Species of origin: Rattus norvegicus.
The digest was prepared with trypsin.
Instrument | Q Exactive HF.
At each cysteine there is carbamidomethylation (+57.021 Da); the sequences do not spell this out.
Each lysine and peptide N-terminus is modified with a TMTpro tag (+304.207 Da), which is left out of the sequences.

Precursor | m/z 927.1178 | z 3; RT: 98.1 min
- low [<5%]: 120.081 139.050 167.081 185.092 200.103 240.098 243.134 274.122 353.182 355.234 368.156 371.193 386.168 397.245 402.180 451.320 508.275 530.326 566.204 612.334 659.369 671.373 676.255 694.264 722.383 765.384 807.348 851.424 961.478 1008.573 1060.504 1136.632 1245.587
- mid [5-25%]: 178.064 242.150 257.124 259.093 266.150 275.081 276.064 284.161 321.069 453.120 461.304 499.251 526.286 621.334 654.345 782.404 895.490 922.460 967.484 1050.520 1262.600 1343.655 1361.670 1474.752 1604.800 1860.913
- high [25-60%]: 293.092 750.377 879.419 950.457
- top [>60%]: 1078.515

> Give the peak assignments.
m/z 293.092: y2 +CN
m/z 453.120: y3 +C
m/z 566.204: y4 +L
m/z 694.264: y5 +Q
m/z 807.348: y6 +L
m/z 461.304: b2 +GV
m/z 621.334: b3 +C
m/z 750.377: b4 +E
m/z 879.419: b5 +E
m/z 950.457: b6 +A
m/z 1078.515: b7 +Q
m/z 1262.600: b9 +PS
m/z 1361.670: b10 +V
m/z 1474.752: b11 +L
m/z 275.081: y2-H2O
m/z 276.064: y2-NH3
m/z 1060.504: b7-H2O
m/z 1343.655: b10-H2O
m/z 722.383: a4
m/z 851.424: a5
m/z 922.460: a6
m/z 1050.520: a7
m/z 167.081: int(PS-H2O)
m/z 185.092: int(PS)
m/z 200.103: int(AQ)
m/z 242.150: int(QI)
m/z 243.134: int(LE)
m/z 257.124: int(QQ)
m/z 259.093: int(EE)
m/z 266.150: int(PSV-H2O)
m/z 274.122: int(LC)
m/z 284.161: int(PSV)
m/z 321.069: int(CC)
m/z 353.182: int(LEQ-H2O)
m/z 355.234: int(QIL)
m/z 368.156: int(EQQ-H2O)
m/z 371.193: int(LEQ)
m/z 386.168: int(EQQ)
m/z 397.245: int(PSVL)
m/z 402.180: int(QLC)
m/z 499.251: int(LEQQ)
m/z 526.286: int(PSVLE)
m/z 654.345: int(PSVLEQ)

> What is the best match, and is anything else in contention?
GVCEEAQPSVLEQQILQLCCN (prob. 99%)

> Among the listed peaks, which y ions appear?
y2, y3, y4, y5 and y6.

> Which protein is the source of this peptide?
Focadhesin (Focad, F1LU27), residues 207 to 227 (shared; other genes: 1).

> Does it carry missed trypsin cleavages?
None.

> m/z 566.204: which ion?
At m/z 566.204 the ion is y4, which denotes the last 4 residues (LCCN), charge 1+.